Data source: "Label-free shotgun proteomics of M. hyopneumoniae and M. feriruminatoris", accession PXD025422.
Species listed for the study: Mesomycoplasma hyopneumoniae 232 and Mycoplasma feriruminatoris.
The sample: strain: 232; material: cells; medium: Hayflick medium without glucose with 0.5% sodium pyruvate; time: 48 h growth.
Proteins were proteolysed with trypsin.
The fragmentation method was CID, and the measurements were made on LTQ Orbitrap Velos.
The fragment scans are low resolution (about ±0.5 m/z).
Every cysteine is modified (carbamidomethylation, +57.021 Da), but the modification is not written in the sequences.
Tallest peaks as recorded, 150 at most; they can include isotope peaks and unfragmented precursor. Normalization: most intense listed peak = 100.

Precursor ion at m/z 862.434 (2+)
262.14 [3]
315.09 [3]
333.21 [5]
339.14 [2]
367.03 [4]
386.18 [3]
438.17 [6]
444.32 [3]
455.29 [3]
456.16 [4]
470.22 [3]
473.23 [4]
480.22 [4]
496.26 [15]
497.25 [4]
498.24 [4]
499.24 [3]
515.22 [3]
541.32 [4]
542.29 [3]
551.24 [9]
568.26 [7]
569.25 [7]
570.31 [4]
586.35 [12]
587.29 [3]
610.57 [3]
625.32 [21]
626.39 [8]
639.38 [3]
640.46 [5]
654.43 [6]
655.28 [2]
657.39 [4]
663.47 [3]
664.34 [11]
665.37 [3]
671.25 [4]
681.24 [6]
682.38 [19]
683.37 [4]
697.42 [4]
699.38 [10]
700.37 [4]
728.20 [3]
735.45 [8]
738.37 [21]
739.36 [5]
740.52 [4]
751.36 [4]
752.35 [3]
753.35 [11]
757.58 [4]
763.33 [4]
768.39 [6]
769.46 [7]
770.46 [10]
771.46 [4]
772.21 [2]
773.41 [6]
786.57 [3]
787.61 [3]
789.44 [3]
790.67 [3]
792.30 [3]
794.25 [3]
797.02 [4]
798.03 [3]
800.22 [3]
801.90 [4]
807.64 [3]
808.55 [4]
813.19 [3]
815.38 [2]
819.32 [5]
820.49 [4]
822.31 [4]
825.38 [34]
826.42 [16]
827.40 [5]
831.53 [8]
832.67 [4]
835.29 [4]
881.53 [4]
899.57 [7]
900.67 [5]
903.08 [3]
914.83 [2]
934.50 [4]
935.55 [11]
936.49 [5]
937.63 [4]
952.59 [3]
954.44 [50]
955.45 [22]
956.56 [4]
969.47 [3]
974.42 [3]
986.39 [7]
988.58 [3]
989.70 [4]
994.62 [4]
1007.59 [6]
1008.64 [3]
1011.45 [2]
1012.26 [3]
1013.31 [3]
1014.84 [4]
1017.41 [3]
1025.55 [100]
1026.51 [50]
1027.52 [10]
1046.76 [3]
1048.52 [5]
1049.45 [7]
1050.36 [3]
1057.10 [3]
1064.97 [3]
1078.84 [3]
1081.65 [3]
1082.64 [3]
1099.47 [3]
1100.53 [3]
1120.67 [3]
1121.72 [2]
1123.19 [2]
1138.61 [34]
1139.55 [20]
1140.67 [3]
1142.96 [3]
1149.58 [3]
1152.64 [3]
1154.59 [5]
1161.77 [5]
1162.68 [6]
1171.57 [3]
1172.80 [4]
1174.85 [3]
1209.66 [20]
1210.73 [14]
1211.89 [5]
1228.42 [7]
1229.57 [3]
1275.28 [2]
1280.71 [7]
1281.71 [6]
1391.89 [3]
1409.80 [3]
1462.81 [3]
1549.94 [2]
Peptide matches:
* LSNEAAIAESLEYASR: confident
Calculated monoisotopic mass: 1722.8424 Da; Backbone bonds with an ion: 12 of 15; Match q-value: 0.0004; From protein: Phosphotriesterase-related protein (mhp389, Q600R5); Protein positions: 43-58; Protein's organism: Mesomycoplasma hyopneumoniae; Measured neutral mass: 1722.853 Da; Cleavage: one end was not made by the enzyme
Fragment matches:
ion	m/z
y(2)	262.14
y(3)	333.21
b(4)	444.32
y(4)	496.26
b(5)	515.22
b(6)-H2O	568.26
b(6)-NH3	569.25
b(6)	586.35
b(6) 13C	587.29
y(5)	625.32
y(5) 13C	626.39
b(7)-NH3	682.38
b(7)-NH3 13C	683.37
b(7)	699.38
b(7) 13C	700.37
y(6)	738.37
y(6) 13C	739.36
b(8)-NH3 or y(14)-H2O^2	753.35
b(8)	770.46
b(8) 13C	771.46
y(7)	825.38
y(7) 13C	826.42
b(9)-H2O	881.53
y(8)	954.44
y(8) 13C	955.45
b(10)-NH3	969.47
y(9)	1025.55
y(9) 13C	1026.51
b(11)-H2O	1081.65
y(10)	1138.61
y(10) 13C	1139.55
y(11)	1209.66
y(11) 13C	1210.73
y(12)	1280.71
y(12) 13C	1281.71
y(13)	1409.80
b(14)	1462.81